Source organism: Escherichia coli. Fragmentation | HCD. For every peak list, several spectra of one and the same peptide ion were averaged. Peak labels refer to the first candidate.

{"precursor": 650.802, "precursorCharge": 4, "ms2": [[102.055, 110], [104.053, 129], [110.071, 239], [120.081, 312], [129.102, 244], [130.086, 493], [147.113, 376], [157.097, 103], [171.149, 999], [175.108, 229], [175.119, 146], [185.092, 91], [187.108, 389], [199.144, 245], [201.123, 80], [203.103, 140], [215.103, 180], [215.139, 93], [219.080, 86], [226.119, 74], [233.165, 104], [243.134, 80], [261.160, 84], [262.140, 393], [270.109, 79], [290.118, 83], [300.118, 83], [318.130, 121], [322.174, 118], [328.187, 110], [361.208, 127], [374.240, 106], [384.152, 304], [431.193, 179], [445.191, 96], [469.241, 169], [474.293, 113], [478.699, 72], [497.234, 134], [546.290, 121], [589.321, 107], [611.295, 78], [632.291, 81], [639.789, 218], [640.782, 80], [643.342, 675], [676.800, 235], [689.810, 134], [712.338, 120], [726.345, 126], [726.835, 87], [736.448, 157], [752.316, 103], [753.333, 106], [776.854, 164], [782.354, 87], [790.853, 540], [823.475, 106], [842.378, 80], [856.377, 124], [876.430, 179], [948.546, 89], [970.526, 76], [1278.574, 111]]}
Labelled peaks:
| m/z | ion |
|---|---|
| 147.113 | y1 |
| 374.240 | y3 |
| 546.290 | y5 |
| 643.342 | y6 |
| 322.174 | y6++ |
| 203.103 | b2 |
| 318.130 | b3 |
| 129.102 | y1-H2O |
| 130.086 | y1-NH3 |
| 185.092 | b2-H2O |
| 300.118 | b3-H2O |
| 175.108 | a2 |
| 270.109 | internal PGD |
| 384.152 | internal PGDN |
| 497.234 | internal PGDNI |
| 102.055 | E immonium |
| 104.053 | M immonium |
Putative IDs:
* TTDVTGTIELPEGVEMVM[+15.9949]PGDNIK and a potassium ion in place of a proton (+37.956 Da), position not fixed by the fragments | 60%
* TTDVTGTIELPEGVEM[+15.9949]VMPGDNIK + a potassium ion in place of a proton (+37.956 Da) (site open) | 30%